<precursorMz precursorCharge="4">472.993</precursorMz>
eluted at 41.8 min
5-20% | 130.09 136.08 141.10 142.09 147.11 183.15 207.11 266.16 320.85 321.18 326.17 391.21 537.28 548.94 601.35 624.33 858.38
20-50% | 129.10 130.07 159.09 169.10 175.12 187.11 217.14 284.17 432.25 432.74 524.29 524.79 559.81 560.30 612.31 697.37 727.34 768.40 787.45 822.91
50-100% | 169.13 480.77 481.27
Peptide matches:
- LMSFRPIK(cm)MDAQEHK, more likely than not
Measured neutral mass: 1887.943 Da
Peaks accounted for: {"y1-H2O+": 129.10, "y1-NH3+": 130.09, "y1+": 147.11, "y3++": 207.11, "a2+": 217.14, "y2-H2O+": 266.16, "y2+": 284.17, "internal SFR": 391.21, "y13+++": 548.94, "y5+": 612.31, "y6+": 727.34, "y13++": 822.91, "y7+": 858.38}

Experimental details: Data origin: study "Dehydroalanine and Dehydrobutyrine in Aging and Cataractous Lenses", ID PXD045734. This one is from Homo sapiens. Experimental condition: material: lens fiber cells; extract: urea-soluble fraction; lens region: inner nucleus. Digested with trypsin. Peptides were fragmented with HCD and the spectra were recorded on Q Exactive.